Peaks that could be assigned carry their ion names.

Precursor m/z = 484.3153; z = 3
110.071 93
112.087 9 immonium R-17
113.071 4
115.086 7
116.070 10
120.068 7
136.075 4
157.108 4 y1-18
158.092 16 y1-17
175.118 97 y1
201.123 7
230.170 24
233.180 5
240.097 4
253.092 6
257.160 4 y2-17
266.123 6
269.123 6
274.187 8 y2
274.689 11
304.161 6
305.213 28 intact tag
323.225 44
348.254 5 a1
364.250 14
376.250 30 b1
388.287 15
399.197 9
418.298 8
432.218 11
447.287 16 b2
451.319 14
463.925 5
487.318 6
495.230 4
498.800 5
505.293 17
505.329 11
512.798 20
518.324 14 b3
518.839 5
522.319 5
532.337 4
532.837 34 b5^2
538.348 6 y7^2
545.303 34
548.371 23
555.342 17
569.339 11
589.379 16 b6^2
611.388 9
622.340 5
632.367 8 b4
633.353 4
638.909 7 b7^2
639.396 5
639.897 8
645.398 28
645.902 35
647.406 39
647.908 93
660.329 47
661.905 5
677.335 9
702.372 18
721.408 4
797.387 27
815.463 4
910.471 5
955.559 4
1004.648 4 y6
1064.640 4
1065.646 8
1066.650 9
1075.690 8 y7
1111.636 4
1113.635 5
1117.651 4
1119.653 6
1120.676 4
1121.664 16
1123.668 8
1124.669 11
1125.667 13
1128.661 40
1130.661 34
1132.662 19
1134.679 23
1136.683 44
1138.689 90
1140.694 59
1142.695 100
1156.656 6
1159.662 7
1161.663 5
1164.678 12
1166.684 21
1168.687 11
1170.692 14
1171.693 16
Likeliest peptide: [+304.2071]-AAANK[+304.2071]LVR - 99%
PTMs: a TMTpro tag on the N-terminus and a TMTpro tag on K5 | Molecular formula: C52[13C]14H117N15[15N]4O16 | Calculated monoisotopic mass: 1449.9277 Da | Error: -2.5 ppm | Explained intensity: 18% | Backbone bonds with an ion: 7 of 7 | Organism: Homo sapiens

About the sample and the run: The sample was obtained from Homo sapiens. Protease: trypsin. The instrument in this experiment was Orbitrap Exploris 480; ions were fragmented by HCD.